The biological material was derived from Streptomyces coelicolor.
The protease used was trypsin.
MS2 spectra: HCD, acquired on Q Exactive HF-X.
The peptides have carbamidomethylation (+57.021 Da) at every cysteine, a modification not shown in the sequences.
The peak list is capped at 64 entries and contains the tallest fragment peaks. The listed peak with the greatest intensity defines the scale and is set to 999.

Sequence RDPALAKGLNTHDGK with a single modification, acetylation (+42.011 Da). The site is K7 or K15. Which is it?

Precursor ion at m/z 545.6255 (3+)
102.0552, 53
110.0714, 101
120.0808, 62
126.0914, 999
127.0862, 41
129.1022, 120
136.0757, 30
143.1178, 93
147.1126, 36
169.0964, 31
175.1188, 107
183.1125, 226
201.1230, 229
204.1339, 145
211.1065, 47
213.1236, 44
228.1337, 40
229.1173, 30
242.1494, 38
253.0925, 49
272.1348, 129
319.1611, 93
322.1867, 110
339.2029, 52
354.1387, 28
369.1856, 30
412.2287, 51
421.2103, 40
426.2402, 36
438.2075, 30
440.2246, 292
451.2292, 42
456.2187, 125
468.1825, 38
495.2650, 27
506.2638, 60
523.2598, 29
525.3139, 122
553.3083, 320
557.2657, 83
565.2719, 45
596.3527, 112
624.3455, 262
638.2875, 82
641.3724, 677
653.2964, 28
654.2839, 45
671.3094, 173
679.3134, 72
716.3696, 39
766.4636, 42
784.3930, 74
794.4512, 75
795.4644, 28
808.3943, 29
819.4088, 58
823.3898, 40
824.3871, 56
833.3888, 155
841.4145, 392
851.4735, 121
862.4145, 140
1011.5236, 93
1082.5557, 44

The peptide is RDPALAK[+42.0106]GLNTHDGK; the site is K7. K7 fits y2 at 204.1339, y6 at 671.3094 and y8 at 841.4145; the alternative, K15, fails to.

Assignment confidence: 99%
Explained peaks: 126.0914 immonium K(ac)-NH3 | 841.4145 y8 | 553.3083 b5 | 440.2246 b4 | 624.3455 b6 | 671.3094 y6 | 204.1339 y2 | 272.1348 b2 | 456.2187 y4 | 525.3139 a5 | 851.4735 b8 | 129.1022 y1-H2O | 596.3527 a6 | 110.0714 immonium H | 1011.5236 y9 | 143.1178 immonium K(ac) | 319.1611 y3 | 557.2657 y5 | 794.4512 b7 | 784.3930 y7 | 506.2638 y9^2+ | 824.3871 y8-NH3 | 412.2287 a4 | 253.0925 internal-HD | 654.2839 y6-NH3 | 1082.5557 y10 | 421.2103 y8^2+ | 228.1337 internal-K[+42.0106]G | 716.3696 b13^2+ | 242.1494 internal-AK[+42.0106] | 468.1825 internal-NTHD | 147.1126 y1 | 426.2402 b8^2+ | 169.0964 internal-PA | 438.2075 y4-H2O | 369.1856 b3 | 653.2964 y6-H2O | 354.1387 internal-THD